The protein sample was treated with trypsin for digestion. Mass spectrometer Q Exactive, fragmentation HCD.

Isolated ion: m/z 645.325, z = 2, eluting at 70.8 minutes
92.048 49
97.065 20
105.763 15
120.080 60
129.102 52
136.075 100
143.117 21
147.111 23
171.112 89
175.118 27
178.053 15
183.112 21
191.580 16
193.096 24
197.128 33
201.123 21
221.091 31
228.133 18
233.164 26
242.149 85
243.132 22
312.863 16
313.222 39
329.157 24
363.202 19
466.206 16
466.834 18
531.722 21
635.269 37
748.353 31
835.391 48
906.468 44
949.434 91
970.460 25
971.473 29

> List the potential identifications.
LGAVNSINWC[Carbamidomethyl]R, 0.99

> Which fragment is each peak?
175.118 = y1; 635.269 = y4; 748.353 = y5; 835.391 = y6; 949.434 = y7; 171.112 = b2; 242.149 = b3; 466.206 = y7-H2O++; 143.117 = a2; 228.133 = internal-GAV

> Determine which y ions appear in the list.
y1, y4, y5, y6 and y7.

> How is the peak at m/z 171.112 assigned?
m/z 171.112, ion b2, the first 2 residues (LG), charge 1+.

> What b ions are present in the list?
b2 and b3.